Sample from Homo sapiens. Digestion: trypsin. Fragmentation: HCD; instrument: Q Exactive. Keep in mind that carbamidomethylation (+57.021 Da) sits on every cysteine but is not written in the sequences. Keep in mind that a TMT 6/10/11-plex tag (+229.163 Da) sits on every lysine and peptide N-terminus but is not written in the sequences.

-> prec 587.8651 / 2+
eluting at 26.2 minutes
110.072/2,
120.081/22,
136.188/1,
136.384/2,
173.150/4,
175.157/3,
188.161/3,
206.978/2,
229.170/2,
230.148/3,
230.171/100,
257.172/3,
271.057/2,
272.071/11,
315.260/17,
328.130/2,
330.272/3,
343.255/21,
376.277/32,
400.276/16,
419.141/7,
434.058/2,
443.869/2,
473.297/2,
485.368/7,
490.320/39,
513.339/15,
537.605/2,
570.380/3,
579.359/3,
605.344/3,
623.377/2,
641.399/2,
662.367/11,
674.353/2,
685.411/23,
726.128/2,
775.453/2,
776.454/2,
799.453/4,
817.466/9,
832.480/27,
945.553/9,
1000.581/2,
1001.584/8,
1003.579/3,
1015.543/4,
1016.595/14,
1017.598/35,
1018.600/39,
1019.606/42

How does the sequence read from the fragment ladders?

The precursor at m/z 587.8651 with charge 2+ has a neutral mass of 1173.716 Da.

y series (read from the C-terminus; start 19.018, water plus a proton):
y1 376.277: +357.259 = K(+229.16)
y2 490.320: +114.043 = N
y3 605.344: +115.024 = possibly D
y4 662.367: +57.023 = G
y5 775.453: +113.086 = L/I
y6 832.480: +57.027 = G
The whole peptide (MH+) lies 342.24 above the last y ion, matching L/I with the terminal +229.16

The b ladder begins at 1.007 (a proton) and is read from the N-terminus:
b1 343.255: +342.248 = L/I with the terminal +229.16
b2 400.276: +57.021 = G
b4 570.380: +170.104 = a gap that could be A + V, or G + L/I
b5 685.411: +115.031 = possibly D
b6 799.453: +114.042 = N
Interval from the last b ion to the full peptide (MH+ less H2O): 357.26 = K(+229.16)

So far the sequence reads LGLG(115.031 Da)NK, with masses in place of the unread parts. Each L may be isoleucine.

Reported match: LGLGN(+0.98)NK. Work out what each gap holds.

The gap of 115.031 is N(+0.98), calculated 115.027.
Calculated mass 1173.712 Da; observed 1173.716 Da.

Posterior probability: 99%
Fragment matches:
- 230.171: cleaved tag
- 315.260: a1
- 343.255: b1
- 376.277: y1
- 400.276: b2
- 473.297: y2-NH3
- 485.368: a3
- 490.320: y2
- 570.380: b4
- 605.344: y3
- 662.367: y4
- 685.411: b5
- 775.453: y5
- 799.453: b6
- 832.480: y6